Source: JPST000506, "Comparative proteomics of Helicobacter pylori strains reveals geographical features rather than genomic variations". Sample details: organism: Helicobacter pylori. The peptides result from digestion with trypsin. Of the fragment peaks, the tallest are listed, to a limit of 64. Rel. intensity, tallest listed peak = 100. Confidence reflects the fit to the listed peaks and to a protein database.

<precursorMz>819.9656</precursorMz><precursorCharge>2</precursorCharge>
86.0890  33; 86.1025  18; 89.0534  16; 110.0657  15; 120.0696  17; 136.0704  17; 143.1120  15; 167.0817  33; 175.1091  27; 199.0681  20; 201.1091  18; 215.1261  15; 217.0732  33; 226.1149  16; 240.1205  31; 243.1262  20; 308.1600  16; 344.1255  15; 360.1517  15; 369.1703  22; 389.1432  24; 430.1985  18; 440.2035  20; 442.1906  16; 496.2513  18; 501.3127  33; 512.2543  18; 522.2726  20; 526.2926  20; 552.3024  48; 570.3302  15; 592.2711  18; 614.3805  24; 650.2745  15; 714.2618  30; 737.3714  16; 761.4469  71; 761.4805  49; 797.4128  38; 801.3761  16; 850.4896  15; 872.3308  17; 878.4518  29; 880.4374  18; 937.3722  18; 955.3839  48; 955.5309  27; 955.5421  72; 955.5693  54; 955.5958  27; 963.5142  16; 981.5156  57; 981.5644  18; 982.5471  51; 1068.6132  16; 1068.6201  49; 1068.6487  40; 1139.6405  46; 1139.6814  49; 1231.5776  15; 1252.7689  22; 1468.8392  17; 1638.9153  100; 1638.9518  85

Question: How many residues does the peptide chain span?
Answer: Peptide length = 15 residues.

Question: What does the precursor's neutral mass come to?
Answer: 1637.917 Da, i.e. (m/z − 1.00728) × 2.

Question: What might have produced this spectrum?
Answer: GLSELALH[Carbamidomethyl]FLGGVLR
ID confidence: 90%

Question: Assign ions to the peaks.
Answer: 955.5421 y8; 1139.6814 y10; 761.4805 y7; 1068.6201 y9; 501.3127 y5; 369.1703 b4-H2O; 1252.7689 y11; 1468.8392 y13; 570.3302 y10^2+

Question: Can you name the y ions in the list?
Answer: y5, y7, y8, y9, y10, y11 and y13.

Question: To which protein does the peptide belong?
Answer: Glutamine synthetase (glnA, A0A2T6RRA6, Helicobacter pylori), residues 299 to 313 (not unique: other genes encoding it, 8).

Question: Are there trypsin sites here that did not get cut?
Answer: None present.

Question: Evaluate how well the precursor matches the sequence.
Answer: m/z calculated: 819.9699. Resulting error: -5.3 ppm.